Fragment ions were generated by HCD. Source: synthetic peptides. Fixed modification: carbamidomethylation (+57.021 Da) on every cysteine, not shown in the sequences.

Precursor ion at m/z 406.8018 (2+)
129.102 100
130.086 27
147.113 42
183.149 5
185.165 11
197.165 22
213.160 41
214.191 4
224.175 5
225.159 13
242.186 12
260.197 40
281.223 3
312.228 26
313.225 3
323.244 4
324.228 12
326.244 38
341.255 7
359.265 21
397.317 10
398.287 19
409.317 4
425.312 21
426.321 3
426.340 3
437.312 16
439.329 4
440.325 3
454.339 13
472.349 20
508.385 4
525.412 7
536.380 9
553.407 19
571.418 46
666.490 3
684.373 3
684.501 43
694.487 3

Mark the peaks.
  129.102 y1-18
  571.418 y5
  684.501 y6
  147.113 y1
  213.160 internal LV
  260.197 y2
  326.244 internal LVL
  130.086 y1-17
  312.228 internal VLV
  425.312 internal LVLV
  359.265 y3
  472.349 y4
  398.287 precursor-17(2+)
  553.407 b5
  437.312 b4-17
  454.339 b4
  225.159 b2-17
  242.186 b2
  324.228 b3-17
  185.165 internal LV-28
  536.380 b5-17
  341.255 b3
  525.412 a5
  224.175 b2-18
  323.244 b3-18
  214.191 a2
  666.490 b6
  426.340 a4

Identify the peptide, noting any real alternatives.
1. KLVLVLK (0.99)

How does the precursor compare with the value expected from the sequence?
Compared with the calculated m/z (406.8020), the error amounts to -0.6 ppm.

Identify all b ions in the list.
b2, b3, b4, b5 and b6.

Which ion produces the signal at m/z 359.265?
The peak at m/z 359.265 belongs to y3, i.e. the last 3 residues (VLK), charge 1+.